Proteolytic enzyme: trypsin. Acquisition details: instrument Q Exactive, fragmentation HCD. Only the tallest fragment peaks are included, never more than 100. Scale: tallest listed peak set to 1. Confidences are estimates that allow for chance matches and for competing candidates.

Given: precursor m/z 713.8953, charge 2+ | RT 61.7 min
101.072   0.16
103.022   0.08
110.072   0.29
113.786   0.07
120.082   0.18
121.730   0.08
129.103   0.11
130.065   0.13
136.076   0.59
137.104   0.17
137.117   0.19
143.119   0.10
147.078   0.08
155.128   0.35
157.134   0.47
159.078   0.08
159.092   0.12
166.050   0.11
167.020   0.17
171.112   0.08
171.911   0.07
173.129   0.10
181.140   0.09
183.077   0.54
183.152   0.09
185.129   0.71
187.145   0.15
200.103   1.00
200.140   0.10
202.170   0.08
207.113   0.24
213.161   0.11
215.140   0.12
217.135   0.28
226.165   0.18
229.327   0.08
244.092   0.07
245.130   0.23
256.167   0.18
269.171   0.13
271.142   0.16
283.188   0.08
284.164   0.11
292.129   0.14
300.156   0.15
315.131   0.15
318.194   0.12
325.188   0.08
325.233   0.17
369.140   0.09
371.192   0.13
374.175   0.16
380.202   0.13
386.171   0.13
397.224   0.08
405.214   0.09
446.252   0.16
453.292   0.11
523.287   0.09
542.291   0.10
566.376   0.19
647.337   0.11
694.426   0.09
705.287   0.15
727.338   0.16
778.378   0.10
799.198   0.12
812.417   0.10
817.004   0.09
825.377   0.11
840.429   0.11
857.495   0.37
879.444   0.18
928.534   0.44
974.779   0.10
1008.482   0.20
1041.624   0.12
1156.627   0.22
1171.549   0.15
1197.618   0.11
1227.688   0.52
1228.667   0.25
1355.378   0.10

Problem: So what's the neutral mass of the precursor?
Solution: The calculation (m/z − 1.00728) × 2 returns 1425.776 Da.

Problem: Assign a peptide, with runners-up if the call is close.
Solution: AQADLAYQLQVAK(+8.01)
Reliability: confident, 99%

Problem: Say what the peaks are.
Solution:
- Imm-Q, 101.072
- Imm-Y, 136.076
- y1-H2O, 137.117
- y1, 155.128
- b2-NH3, 183.077
- b2, 200.103
- y2, 226.165
- b3, 271.142
- int ADL, 300.156
- int QAD, 315.131
- y3, 325.233
- b4-NH3, 369.140
- int ADLA, 371.192
- b4, 386.171
- int YQL, 405.214
- y4, 453.292
- y5, 566.376
- y6, 694.426
- y7, 857.495
- y8, 928.534
- y9, 1041.624
- y11, 1227.688

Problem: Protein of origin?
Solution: Flotillin-1 (FLOT1, O75955), residues 232 to 244.